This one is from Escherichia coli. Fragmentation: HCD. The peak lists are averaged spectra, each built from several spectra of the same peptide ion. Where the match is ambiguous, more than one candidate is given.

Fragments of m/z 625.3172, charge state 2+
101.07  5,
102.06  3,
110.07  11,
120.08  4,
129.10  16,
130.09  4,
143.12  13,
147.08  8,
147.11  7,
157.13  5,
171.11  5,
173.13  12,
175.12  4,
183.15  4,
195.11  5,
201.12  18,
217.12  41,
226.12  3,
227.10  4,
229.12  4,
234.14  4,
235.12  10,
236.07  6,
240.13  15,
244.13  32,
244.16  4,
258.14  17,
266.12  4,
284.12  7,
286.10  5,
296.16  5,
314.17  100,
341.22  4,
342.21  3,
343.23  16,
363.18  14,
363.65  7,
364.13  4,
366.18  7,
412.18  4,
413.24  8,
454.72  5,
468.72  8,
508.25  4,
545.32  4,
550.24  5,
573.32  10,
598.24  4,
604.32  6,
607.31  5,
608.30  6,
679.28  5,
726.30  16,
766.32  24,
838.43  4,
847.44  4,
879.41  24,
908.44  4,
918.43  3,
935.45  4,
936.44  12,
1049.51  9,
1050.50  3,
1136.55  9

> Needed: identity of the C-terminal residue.
K, that is, lysine.

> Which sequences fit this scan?
1. ISGIISENSDSK (0.99)

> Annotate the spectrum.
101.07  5 ?,
102.06  3 imm. E,
110.07  11 ?,
120.08  4 ?,
129.10  16 y(1)-H2O,
130.09  4 y(1)-NH3,
143.12  13 ?,
147.08  8 ?,
147.11  7 y(1),
157.13  5 ?,
171.11  5 ?,
173.13  12 a(2),
175.12  4 ?,
183.15  4 ?,
195.11  5 ?,
201.12  18 b(2),
217.12  41 y(2)-NH3,
226.12  3 ?,
227.10  4 ?,
229.12  4 ?,
234.14  4 y(2),
235.12  10 ?,
236.07  6 ?,
240.13  15 b(3)-H2O,
244.13  32 ?,
244.16  4 ?,
258.14  17 b(3),
266.12  4 ?,
284.12  7 ?,
286.10  5 ?,
296.16  5 ?,
314.17  100 ?,
341.22  4 ?,
342.21  3 ?,
343.23  16 ?,
363.18  14 ?,
363.65  7 ?,
364.13  4 ?,
366.18  7 ?,
412.18  4 ?,
413.24  8 ?,
454.72  5 ?,
468.72  8 ?,
508.25  4 ?,
545.32  4 ?,
550.24  5 y(5),
573.32  10 ?,
598.24  4 ?,
604.32  6 ?,
607.31  5 ?,
608.30  6 ?,
679.28  5 y(6),
726.30  16 ?,
766.32  24 y(7),
838.43  4 ?,
847.44  4 ?,
879.41  24 y(8),
908.44  4 ?,
918.43  3 ?,
935.45  4 ?,
936.44  12 ?,
1049.51  9 y(10),
1050.50  3 y(10) 13C,
1136.55  9 y(11)

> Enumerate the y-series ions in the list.
y1, y2, y5, y6, y7, y8, y10 and y11.

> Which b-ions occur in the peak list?
b2 and b3.

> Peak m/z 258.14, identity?
It is b(3) at m/z 258.14: the first 3 residues (ISG), charge 1+.